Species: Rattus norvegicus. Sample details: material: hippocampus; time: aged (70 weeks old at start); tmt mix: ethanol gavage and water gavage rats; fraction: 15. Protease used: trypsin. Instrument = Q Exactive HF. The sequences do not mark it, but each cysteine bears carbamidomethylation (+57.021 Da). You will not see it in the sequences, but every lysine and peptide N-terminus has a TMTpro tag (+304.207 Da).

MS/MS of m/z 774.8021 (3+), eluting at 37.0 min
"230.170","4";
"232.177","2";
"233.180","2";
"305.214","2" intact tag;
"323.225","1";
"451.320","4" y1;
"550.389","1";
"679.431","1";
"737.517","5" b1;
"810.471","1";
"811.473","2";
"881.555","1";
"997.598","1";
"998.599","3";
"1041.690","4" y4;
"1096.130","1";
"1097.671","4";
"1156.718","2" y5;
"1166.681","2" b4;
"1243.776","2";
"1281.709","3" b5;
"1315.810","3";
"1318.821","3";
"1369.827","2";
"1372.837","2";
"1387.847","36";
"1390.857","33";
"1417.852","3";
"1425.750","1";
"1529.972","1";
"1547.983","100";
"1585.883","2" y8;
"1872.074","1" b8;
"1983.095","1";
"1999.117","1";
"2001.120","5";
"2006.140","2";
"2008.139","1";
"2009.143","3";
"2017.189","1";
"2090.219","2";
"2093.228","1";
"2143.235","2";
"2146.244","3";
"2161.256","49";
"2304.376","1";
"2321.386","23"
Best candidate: KWQDDTGKK
P(correct): 90%
Elemental formula: C80[13C]28H176N18[15N]8O28
Monoisotopic mass: 2321.3850 Da
Bonds covered: 4 of 8
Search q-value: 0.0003
From protein: Large ribosomal subunit protein uL3 (Rpl3, P21531)
Protein's organism: Rattus norvegicus